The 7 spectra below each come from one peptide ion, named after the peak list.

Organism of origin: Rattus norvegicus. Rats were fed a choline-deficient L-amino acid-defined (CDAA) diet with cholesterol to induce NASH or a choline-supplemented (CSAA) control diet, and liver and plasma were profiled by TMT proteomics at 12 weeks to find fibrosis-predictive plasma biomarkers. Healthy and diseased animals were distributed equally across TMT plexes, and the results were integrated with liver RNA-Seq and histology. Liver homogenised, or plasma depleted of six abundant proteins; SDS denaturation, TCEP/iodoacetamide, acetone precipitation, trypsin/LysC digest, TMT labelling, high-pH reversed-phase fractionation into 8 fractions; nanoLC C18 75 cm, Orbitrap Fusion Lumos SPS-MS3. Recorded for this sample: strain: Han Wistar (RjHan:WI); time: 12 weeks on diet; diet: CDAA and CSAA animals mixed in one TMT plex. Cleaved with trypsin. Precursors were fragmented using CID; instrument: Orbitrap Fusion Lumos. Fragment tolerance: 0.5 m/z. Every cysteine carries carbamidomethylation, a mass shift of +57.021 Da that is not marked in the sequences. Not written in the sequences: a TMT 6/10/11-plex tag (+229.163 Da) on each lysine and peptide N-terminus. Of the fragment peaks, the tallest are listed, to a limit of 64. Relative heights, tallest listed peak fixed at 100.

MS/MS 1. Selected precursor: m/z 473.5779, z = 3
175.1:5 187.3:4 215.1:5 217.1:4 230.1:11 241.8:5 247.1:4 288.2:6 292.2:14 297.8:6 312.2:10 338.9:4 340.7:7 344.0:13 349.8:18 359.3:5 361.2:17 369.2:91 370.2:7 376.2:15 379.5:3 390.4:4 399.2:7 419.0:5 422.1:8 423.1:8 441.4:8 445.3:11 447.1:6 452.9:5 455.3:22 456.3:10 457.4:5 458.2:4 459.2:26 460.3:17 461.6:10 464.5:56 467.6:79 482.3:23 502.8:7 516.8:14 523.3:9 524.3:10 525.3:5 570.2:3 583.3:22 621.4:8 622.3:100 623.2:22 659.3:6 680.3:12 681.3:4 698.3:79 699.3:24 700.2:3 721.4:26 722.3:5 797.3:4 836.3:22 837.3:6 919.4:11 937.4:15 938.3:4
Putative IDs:
1) DNYVN[+0.9840]TIGHR (99%)
From protein: Enoyl-CoA delta isomerase 1, mitochondrial (Eci1, P23965) | Residues the ladder does not order: D1-N2
Fragment matches:
mz,ion
175.1,y1
230.1,b2 2+
241.8,y4 2+
292.2,y5 2+
312.2,y2
349.8,y6 2+
369.2,y3
370.2,y3 13C
399.2,y7 2+
459.2,b2
467.6,prec-H2O 3+
482.3,y4
516.8,b7-H2O 2+
583.3,y5
622.3,b3
623.2,b3 13C
680.3,y6-H2O
681.3,y6-H2O 13C
698.3,y6
699.3,y6 13C
721.4,b4
722.3,b4 13C
797.3,y7
836.3,b5
837.3,b5 13C
919.4,b6-H2O
937.4,b6
938.3,b6 13C

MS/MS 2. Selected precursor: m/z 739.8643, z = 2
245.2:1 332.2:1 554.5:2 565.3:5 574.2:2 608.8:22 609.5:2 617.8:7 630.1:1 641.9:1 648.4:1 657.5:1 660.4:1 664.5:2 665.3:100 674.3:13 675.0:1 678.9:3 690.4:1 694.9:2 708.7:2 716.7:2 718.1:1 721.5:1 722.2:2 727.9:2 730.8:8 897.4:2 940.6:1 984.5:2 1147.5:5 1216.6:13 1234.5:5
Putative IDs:
1) FFDEESYSLL (90%)
From protein: Translocon-associated protein subunit delta (Ssr4, Q07984) | Cleavage: one end was not made by the enzyme | Residues the ladder does not order: F1-E5
Fragment matches:
mz,ion
245.2,y2
332.2,y3
565.3,y5-NH3
730.8,prec-H2O 2+
897.4,b5
984.5,b6
1147.5,b7
1216.6,b8-H2O
1234.5,b8

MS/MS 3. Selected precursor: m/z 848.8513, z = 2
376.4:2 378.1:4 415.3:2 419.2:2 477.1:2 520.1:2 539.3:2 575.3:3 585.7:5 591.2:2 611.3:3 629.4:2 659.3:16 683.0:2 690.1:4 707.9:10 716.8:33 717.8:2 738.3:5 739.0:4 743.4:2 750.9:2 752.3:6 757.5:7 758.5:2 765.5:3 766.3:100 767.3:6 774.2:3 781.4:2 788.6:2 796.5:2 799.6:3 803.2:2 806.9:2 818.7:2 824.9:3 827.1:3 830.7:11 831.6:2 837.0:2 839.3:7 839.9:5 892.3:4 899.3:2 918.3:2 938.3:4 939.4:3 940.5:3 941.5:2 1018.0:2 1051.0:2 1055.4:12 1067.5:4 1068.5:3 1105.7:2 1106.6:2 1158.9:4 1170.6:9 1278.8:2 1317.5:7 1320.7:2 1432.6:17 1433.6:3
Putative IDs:
1) NACDSDYDFDVF (90%)
From protein: NADH dehydrogenase [ubiquinone] flavoprotein 1, mitochondrial (Ndufv1, A0A8I6ALF5) | Cleavage: one end was not made by the enzyme | Residues the ladder does not order: N1-A2, D4-D6, V11-F12
Fragment matches:
mz,ion
415.3,b2
575.3,b3
839.9,prec-H2O 2+
892.3,b6
1055.4,b7
1170.6,b8
1317.5,b9
1432.6,b10
1433.6,b10 13C

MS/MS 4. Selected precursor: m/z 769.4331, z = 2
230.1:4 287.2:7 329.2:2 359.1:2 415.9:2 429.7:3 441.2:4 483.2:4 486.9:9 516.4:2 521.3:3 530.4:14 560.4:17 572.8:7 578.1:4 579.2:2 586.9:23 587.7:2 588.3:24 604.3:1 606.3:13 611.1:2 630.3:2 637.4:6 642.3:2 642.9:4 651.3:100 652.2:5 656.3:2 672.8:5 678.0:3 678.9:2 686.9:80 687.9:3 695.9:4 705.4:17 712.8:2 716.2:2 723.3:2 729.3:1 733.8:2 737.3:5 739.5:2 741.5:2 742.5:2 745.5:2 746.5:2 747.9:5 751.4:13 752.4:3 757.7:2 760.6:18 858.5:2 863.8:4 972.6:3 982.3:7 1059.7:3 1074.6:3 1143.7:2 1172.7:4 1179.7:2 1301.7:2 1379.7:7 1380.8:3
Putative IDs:
1) EKAANSLEAF (99%)
From protein: Hypoxia up-regulated protein 1 (Hyou1, Q63617) | Cleavage: one end was not made by the enzyme | Residues the ladder does not order: K2-A3
Fragment matches:
mz,ion
359.1,b1
486.9,b5 2+
530.4,b6 2+
586.9,b7 2+
651.3,b8 2+
686.9,b9 2+
751.4,y7
752.4,y7 13C
760.6,prec-H2O 2+
858.5,b4
972.6,b5
1059.7,b6
1172.7,b7
1301.7,b8

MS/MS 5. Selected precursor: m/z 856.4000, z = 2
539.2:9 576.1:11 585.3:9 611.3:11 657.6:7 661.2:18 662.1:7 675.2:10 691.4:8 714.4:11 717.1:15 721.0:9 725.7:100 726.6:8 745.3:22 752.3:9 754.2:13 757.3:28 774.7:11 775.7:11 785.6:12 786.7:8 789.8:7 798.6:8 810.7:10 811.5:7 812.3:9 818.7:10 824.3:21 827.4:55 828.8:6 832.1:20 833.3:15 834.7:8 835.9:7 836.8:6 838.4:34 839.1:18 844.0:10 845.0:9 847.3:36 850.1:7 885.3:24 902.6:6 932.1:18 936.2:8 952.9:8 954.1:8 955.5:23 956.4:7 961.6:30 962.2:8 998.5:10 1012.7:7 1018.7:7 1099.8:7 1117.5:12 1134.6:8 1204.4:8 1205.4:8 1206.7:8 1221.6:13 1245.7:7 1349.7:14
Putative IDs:
1) NIQEICM[+15.9949]SQTGW (99%)
From protein: Glucose-6-phosphate 1-dehydrogenase (G6pdx, P05370) | Cleavage: one end was not made by the enzyme | Residues the ladder does not order: N1-Q3, C6-M7, T10-W12
Fragment matches:
mz,ion
585.3,b3
714.4,b4
827.4,b5
847.3,prec-H2O 2+
885.3,y7
998.5,y8
1117.5,b7-NH3
1134.6,b7
1221.6,b8
1349.7,b9

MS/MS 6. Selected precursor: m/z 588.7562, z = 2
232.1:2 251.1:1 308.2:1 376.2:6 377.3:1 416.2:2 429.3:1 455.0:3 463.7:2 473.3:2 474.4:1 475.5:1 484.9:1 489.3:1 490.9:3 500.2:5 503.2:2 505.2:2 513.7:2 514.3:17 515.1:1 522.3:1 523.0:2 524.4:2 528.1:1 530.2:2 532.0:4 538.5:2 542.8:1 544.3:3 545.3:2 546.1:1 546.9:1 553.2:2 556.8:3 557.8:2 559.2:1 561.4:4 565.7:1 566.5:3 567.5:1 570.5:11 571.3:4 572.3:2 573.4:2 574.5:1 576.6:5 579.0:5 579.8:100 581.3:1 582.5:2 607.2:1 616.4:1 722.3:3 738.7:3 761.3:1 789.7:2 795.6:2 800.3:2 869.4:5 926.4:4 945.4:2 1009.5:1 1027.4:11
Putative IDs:
1) DDFDFGTM (98%)
From protein: proton-translocating NAD(P)(+) transhydrogenase (Nnt, A0A8I6A0P0) | Cleavage: one end was not made by the enzyme | Residues the ladder does not order: D1-D4
Fragment matches:
mz,ion
455.0,y4
579.8,prec-H2O 2+
722.3,b4
869.4,b5
926.4,b6
1027.4,b7

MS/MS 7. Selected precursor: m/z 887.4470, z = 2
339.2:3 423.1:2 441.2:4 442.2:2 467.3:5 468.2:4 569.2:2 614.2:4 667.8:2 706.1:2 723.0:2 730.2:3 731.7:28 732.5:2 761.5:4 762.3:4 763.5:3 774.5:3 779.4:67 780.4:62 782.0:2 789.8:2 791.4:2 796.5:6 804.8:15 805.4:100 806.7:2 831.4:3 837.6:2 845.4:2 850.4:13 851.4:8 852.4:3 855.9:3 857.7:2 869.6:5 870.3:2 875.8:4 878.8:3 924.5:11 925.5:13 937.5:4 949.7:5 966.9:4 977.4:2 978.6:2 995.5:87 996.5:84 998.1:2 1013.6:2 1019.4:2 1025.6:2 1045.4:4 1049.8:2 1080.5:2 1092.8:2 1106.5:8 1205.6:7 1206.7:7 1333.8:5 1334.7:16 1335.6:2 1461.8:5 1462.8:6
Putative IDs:
1) TLDSDYAPLQQFF (99%)
From protein: Protein RUFY3 (Rufy3, Q5FVJ0) | Cleavage: one end was not made by the enzyme | Residues the ladder does not order: T1-D5, P8-L9
Fragment matches:
mz,ion
423.1,y3-H2O
441.2,y3
569.2,y4
779.4,y6
850.4,y7
851.4,y7 13C
924.5,b6
995.5,b7
1013.6,y8
1205.6,b9
1333.8,b10
1461.8,b11